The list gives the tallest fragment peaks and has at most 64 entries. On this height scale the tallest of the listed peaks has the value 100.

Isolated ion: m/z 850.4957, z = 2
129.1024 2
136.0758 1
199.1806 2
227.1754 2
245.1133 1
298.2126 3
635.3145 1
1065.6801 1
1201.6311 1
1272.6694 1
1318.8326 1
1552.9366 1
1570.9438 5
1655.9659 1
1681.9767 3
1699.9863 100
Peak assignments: 635.31 -> y5 | 227.18 -> b2 +LI | 298.21 -> b3 +A | 1065.68 -> b11 | 1318.83 -> b13 +PR | 1552.94 -> b15 +FS | 1201.63 -> y11-NH3 | 1272.67 -> y12-NH3 | 199.18 -> a2 | 1699.99 -> precursor
Peptide candidates:
1. LIAIATGGRIVPRFSE - 0.90
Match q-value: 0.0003
Measured neutral mass: 1698.977 Da

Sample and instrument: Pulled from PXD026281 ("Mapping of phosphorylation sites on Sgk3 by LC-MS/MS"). Source organism: Homo sapiens. Sample details: strain: HEK 293T cells (expression host); material: purified recombinant Sgk3 protein; extract: GluC digest. The protease here was Glu-C. Spectra were acquired on Q Exactive. Multiply charged fragments may be listed at their singly charged m/z, since the data were charge-deconvoluted.